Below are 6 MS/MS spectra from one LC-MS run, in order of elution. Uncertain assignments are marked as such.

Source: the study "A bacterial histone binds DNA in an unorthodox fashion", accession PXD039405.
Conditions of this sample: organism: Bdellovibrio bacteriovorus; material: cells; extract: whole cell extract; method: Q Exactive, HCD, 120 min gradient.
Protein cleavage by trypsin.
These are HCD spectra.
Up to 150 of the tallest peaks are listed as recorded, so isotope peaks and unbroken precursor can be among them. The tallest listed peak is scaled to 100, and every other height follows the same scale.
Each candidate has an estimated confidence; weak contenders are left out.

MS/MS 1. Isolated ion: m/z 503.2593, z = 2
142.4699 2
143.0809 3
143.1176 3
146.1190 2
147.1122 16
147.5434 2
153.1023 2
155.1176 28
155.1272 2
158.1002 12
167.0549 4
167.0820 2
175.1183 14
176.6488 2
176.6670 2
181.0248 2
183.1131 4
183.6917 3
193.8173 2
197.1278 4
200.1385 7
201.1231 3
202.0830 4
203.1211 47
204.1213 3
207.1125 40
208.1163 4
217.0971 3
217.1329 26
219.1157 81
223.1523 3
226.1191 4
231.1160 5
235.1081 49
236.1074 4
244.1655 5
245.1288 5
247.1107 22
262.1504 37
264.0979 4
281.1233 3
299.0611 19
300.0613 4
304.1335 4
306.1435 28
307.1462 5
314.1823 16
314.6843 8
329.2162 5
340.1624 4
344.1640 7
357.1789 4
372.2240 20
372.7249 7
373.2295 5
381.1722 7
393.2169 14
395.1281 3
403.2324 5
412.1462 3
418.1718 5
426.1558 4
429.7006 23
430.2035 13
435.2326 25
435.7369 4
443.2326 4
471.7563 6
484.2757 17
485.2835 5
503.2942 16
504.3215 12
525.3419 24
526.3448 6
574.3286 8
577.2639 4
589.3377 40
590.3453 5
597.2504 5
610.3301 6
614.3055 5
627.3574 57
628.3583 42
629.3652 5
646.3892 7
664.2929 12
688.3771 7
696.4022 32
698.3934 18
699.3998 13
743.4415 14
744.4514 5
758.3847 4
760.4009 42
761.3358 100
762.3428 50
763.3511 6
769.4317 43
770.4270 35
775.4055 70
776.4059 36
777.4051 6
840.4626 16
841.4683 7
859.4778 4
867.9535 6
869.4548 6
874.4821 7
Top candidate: MVSNASALGR 30%
Peaks accounted for:
- y1, 175.1183
- y6, 574.3286
- y7, 688.3771
- y8, 775.4055
- y9, 874.4821
- b2, 231.1160
- y8-NH3, 758.3847
- a2, 203.1211
- y8 13C, 776.4059
- y8 13C2, 777.4051
Likely interfering peptide: M(+15.99)VGNPVM(+15.99)VK, 2+, precursor 503.76. Ions: y1 147.1122, b2 247.1107, b3 304.1335, y3 393.2169, b4 418.1718, y5 589.3377, y7 760.4009, b7 761.3358

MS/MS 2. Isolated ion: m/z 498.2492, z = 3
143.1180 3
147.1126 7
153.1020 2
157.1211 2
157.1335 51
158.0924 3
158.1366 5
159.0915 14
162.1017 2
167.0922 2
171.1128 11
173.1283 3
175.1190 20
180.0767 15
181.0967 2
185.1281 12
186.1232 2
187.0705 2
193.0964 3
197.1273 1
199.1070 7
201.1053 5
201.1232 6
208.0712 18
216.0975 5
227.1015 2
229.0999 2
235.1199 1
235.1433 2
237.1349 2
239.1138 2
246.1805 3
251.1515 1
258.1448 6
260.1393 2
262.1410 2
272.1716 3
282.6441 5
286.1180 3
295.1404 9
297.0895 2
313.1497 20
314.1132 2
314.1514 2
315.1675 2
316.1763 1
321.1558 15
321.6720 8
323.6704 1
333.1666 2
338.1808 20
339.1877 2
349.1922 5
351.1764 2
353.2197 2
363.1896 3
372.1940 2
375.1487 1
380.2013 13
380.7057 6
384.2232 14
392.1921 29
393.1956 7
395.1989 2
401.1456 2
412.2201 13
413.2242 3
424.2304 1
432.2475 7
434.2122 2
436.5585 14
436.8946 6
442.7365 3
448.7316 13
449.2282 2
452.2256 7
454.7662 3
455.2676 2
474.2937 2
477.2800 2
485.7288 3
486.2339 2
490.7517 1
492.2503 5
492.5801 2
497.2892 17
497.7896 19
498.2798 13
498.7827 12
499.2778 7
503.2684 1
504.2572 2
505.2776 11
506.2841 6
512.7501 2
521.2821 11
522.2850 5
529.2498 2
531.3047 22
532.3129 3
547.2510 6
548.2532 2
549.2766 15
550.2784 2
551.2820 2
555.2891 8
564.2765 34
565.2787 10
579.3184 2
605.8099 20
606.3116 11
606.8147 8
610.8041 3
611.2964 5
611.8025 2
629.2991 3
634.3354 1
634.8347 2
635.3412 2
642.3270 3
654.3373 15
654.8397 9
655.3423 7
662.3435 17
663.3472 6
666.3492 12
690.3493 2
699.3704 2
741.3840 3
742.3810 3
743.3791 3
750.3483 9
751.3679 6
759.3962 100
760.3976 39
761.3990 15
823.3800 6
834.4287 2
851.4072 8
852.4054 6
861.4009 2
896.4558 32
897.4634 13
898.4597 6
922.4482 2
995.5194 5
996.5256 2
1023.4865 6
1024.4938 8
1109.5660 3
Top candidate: unknown
Part of the spectrum fits: AIPTNVHPMGWLR, 3+, precursor 497.93. Ions: y1 175.1190, b2 185.1281, y4 531.3047, y5 662.3435, y6 759.3962, y7 896.4558, y8 995.5194, y9 1109.5660

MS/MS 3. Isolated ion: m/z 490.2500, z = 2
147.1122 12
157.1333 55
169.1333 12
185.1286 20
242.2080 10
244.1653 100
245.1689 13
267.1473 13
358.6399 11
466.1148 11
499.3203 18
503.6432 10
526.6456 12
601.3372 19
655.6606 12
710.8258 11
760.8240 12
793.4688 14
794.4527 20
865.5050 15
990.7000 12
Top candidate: unidentified

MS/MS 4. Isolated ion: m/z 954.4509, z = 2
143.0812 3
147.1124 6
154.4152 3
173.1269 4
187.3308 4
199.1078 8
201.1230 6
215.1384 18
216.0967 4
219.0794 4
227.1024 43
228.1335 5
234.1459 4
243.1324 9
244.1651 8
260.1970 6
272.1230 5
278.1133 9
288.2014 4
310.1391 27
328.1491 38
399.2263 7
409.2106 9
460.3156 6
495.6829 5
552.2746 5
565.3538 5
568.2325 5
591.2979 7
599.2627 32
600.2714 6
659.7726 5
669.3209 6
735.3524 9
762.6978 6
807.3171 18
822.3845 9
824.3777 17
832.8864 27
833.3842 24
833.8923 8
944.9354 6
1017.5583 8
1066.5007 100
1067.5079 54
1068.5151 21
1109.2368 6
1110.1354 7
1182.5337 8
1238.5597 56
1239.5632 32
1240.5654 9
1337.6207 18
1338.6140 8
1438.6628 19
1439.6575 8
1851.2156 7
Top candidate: no confident match

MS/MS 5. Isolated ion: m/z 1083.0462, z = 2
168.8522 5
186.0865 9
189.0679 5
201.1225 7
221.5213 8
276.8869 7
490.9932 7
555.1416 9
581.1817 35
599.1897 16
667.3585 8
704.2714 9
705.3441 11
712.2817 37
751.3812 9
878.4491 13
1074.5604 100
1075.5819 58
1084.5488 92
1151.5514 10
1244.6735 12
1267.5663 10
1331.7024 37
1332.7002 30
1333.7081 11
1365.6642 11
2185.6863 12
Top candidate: AMENFQISGIPVGANQSFVR 60%
Peaks accounted for:
- y8, 878.4491
- y10, 1074.5604
- y12, 1244.6735
- y13, 1331.7024
- b6-NH3, 704.2714
- y13 13C, 1332.7002
- y13 13C2, 1333.7081

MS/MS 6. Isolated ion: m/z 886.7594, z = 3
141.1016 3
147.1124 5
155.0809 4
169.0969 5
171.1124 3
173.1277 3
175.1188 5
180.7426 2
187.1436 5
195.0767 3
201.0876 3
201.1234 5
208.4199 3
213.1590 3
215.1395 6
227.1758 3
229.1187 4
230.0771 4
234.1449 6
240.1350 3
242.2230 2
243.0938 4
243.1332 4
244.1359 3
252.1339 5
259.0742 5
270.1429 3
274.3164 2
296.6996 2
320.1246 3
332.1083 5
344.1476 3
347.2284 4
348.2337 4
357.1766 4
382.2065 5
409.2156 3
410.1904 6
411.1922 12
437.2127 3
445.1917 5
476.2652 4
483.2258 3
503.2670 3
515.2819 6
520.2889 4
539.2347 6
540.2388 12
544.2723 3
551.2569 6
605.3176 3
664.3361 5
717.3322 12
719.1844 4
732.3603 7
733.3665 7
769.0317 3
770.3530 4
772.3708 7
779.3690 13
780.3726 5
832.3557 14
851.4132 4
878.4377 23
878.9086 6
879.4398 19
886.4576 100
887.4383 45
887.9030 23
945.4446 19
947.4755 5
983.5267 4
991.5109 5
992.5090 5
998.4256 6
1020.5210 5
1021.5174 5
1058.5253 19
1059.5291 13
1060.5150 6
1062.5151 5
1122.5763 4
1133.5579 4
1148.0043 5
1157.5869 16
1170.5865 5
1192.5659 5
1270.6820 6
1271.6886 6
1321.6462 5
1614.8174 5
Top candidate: QM(+15.99)IDDPELSDVELVILDEFHER 90%
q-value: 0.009
From protein: Helicase (hrpB, Q6MIP3)
Order taken from the database: Q1-D5, P6-E12, E18-E21
Peaks accounted for:
- y1, 175.1188
- y5, 717.3322
- y6, 832.3557
- y7, 945.4446
- y8, 1058.5253
- y9, 1157.5869
- y10, 1270.6820
- y17^2, 1020.5210
- b2-NH3, 259.0742
- int. IDD, 344.1476
- int. ELSD, 445.1917
- y8 13C, 1059.5291
- y10 13C, 1271.6886